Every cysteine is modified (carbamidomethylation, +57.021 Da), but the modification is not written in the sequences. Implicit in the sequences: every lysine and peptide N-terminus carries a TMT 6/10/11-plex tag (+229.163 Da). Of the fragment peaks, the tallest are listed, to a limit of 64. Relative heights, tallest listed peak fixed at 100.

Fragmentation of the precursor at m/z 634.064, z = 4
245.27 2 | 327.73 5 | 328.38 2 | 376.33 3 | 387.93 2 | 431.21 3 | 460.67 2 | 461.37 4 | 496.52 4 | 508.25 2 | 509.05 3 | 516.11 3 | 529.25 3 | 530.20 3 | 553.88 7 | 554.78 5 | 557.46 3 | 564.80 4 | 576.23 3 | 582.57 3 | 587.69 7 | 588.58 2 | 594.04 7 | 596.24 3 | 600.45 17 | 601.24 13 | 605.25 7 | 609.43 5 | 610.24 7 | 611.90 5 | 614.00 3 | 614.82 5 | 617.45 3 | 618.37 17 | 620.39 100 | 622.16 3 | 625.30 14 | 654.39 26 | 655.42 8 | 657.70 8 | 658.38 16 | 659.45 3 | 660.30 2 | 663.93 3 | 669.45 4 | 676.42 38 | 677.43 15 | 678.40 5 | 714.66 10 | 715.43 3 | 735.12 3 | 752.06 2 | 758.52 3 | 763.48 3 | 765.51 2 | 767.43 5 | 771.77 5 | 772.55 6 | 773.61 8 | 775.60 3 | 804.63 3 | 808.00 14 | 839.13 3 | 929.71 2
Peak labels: 600.45 [y10(2+)], 714.66 [y12(2+) +LD], 529.25 [b3 +GIE], 676.42 [b4 +F], 773.61 [b5 +P], 620.39 [y5-H3PO4 or y16(3+)], 677.43 [b4 M+1]
Proposed peptides:
1) GIEFPM(ox)ADLDALSPIHT(ph)PQR: 70%
2) GIEFPM(ox)ADLDALS(ph)PIHTPQR: 30%
Precursor neutral mass: 2532.227 Da

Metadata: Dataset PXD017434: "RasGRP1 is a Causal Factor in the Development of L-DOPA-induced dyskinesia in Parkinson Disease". The analysed material came from Mus musculus. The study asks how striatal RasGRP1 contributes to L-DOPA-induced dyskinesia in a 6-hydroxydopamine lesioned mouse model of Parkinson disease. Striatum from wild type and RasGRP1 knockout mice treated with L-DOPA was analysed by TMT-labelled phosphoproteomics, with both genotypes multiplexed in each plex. Sample conditions: material: striatum; treatment: L-DOPA; extract: phosphopeptide enrichment (Fe-NTA). The digestion used trypsin. Mass spectrometer: Orbitrap Fusion. Fragmentation method: CID. Fragment masses are of low resolution, good to about 0.5 m/z.